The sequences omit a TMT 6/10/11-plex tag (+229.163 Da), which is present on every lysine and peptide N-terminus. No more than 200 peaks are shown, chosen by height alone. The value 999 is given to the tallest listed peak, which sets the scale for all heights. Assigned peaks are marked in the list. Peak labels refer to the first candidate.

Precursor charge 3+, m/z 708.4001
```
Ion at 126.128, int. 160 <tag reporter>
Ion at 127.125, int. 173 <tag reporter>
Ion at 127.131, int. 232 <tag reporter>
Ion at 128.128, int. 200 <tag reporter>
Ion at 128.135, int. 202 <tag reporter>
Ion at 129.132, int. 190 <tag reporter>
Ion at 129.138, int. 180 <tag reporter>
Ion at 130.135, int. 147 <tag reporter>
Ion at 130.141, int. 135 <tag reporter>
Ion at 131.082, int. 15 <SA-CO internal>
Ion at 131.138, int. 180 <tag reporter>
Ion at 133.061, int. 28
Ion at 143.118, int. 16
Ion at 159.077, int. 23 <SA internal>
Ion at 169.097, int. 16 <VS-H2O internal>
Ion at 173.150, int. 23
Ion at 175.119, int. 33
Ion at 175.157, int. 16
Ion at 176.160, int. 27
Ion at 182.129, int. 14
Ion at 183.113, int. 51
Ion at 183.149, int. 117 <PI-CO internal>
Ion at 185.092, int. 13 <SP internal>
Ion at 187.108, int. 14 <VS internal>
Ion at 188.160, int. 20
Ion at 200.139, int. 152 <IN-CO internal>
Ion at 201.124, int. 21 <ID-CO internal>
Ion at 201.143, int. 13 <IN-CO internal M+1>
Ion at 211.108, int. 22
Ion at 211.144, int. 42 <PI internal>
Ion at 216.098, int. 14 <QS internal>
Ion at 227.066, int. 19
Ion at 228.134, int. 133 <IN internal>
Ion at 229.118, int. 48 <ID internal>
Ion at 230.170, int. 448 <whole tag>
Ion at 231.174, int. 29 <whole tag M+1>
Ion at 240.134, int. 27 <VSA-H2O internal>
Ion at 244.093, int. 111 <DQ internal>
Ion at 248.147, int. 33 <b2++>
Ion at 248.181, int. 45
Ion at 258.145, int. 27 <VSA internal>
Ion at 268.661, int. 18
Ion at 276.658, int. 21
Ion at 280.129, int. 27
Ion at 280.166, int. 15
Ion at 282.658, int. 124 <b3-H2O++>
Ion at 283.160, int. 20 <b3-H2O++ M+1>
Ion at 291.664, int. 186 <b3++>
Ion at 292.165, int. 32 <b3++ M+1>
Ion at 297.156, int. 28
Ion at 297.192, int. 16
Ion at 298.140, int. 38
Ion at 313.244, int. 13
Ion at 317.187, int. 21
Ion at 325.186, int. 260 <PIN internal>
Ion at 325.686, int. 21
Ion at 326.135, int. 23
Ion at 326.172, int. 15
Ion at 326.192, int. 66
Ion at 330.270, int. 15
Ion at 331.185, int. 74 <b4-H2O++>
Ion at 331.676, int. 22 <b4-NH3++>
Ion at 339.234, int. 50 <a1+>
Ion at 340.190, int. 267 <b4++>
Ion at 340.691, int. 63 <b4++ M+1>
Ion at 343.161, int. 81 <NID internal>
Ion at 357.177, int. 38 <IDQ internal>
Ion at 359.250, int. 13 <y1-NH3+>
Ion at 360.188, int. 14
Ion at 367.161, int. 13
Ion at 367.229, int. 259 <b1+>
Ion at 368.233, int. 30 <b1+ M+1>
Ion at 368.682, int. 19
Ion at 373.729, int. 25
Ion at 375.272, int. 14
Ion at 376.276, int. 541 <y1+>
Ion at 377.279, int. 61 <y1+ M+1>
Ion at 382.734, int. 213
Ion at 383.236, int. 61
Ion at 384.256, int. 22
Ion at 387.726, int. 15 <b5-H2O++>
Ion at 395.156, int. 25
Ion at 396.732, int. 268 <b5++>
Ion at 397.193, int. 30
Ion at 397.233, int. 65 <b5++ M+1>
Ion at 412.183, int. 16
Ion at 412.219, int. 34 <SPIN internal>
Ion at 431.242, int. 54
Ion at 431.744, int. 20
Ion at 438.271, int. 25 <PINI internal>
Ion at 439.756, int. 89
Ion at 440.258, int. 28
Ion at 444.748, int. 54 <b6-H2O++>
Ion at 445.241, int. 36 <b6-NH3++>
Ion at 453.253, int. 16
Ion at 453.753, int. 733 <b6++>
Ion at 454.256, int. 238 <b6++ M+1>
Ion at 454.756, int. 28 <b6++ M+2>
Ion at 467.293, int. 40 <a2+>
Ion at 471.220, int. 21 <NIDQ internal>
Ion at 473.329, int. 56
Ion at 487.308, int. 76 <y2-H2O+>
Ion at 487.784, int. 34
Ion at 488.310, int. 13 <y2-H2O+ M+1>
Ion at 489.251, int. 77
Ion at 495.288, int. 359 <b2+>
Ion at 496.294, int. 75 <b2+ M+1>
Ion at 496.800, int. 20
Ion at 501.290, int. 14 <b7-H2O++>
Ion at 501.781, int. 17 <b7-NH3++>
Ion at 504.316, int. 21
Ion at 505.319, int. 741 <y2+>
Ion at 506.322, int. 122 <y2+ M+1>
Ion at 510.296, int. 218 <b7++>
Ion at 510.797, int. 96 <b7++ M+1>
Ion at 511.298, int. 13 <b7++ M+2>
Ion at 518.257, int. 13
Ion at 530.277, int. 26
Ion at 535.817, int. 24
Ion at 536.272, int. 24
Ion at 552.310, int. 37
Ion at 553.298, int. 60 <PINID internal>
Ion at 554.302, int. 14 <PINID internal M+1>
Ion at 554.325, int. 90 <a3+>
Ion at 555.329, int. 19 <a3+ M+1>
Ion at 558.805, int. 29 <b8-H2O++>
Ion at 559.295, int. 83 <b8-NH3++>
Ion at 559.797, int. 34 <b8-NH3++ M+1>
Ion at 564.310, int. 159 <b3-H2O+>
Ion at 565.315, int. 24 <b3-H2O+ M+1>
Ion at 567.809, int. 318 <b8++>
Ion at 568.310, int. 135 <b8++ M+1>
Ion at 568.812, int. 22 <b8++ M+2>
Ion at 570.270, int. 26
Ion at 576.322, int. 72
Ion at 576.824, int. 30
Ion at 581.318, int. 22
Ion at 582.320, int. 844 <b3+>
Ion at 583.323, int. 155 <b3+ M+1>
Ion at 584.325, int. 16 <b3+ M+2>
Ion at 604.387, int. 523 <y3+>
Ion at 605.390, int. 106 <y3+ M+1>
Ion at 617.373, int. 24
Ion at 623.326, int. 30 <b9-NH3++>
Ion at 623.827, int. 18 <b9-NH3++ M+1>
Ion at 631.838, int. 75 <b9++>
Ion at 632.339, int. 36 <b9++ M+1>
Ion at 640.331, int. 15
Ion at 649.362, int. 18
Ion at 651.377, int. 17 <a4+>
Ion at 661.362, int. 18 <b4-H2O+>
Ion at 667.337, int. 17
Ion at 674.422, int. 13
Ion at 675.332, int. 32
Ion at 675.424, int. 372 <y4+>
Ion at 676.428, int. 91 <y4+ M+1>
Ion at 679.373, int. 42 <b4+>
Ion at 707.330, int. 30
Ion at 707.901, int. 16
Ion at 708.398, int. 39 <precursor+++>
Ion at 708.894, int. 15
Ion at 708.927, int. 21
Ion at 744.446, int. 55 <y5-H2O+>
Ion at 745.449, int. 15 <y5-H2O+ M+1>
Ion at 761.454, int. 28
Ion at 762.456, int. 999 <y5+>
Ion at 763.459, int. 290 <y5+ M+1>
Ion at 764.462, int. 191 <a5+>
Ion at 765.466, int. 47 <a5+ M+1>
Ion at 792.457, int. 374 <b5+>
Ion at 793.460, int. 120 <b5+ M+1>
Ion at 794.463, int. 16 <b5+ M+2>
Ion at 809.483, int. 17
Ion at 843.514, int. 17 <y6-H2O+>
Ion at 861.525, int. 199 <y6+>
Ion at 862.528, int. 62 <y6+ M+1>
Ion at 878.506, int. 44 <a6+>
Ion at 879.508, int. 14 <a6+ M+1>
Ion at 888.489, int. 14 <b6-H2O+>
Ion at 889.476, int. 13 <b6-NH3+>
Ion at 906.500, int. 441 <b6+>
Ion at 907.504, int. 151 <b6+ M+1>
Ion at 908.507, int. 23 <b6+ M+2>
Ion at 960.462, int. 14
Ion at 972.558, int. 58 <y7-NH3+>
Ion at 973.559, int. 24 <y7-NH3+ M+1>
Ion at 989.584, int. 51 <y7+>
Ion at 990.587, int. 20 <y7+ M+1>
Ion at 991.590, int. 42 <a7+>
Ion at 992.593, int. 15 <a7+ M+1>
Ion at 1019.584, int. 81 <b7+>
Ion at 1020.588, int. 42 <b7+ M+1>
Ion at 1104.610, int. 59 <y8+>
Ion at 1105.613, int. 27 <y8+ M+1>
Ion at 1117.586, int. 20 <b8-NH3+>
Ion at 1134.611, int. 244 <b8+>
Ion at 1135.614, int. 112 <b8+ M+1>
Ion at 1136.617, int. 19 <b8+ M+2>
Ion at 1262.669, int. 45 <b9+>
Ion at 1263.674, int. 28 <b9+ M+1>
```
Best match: HQSPINIDQVSAVEK - very high
Monoisotopic mass: 2122.1788 Da; Share of listed intensity explained: 89%; Source protein: carbonic anhydrase (CAH2, Q9VTU8); Location: 50-64; Stretches of unproven order: none

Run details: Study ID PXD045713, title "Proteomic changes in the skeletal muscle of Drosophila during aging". The sample analysed here came from Drosophila melanogaster. Recorded for this sample: run type: fraction series; strain: w1118; material: thorax (skeletal muscle), male; mixed conditions: age 1 week and 8 weeks; fraction: 14. Enzymatic digestion was performed using trypsin. Mass spectrometer: Orbitrap Fusion. Fragmentation method: HCD.